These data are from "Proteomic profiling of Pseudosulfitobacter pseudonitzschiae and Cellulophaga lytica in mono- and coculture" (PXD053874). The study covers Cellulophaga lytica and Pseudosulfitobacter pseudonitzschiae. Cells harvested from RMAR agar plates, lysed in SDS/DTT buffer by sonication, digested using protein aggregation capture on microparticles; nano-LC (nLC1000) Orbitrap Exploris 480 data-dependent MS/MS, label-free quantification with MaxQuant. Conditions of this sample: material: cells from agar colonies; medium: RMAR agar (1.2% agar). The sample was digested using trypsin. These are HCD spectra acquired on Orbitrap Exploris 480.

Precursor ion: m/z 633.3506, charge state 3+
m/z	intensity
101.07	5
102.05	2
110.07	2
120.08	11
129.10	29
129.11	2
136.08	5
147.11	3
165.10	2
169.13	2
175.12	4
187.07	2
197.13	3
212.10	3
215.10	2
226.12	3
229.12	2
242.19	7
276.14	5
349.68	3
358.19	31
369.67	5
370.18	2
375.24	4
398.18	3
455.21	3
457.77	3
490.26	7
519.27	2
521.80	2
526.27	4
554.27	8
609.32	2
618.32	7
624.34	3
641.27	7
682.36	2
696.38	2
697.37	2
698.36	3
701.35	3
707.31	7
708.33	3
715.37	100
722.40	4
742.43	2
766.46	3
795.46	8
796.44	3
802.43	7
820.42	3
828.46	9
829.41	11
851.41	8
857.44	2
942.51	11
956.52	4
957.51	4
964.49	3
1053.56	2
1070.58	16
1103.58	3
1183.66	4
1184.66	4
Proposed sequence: LKPGGWGVFQIPQDLSR
Est. probability: 0.99
Molecular formula: C88H136N24O23 | Explained intensity: 66% | Bond coverage: 10 of 16 | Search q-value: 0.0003 | Source protein: Methyltransferase type 11 (Celly_0622, F0RB55) | Residues: 165-181 | Organism: Cellulophaga lytica | Precursor neutral mass: 1897.030 Da
Matched peaks: 101.07 = immonium Q | 120.08 = immonium F | 129.11 = immonium R | 175.12 = y1 | 212.10 = internal-PGG | 226.12 = internal-PQ | 229.12 = internal-DL | 242.19 = b2 | 276.14 = internal-FQ | 349.68 = y6-17^2 | 358.19 = y6^2 | 375.24 = y3 | 398.18 = internal-PGGW | 455.21 = internal-PGGWG | 490.26 = y4 | 554.27 = internal-PGGWGV | 618.32 = y5 | 696.38 = b7 | 697.37 = y6-18 | 698.36 = y6-17 | 715.37 = y6 | 795.46 = b8 | 820.42 = y15-17^2 | 828.46 = y7 | 942.51 = b9 | 956.52 = y8 | 1053.56 = b10-17 | 1070.58 = b10 | 1103.58 = y9 | 1183.66 = b11 | 1184.66 = y10-18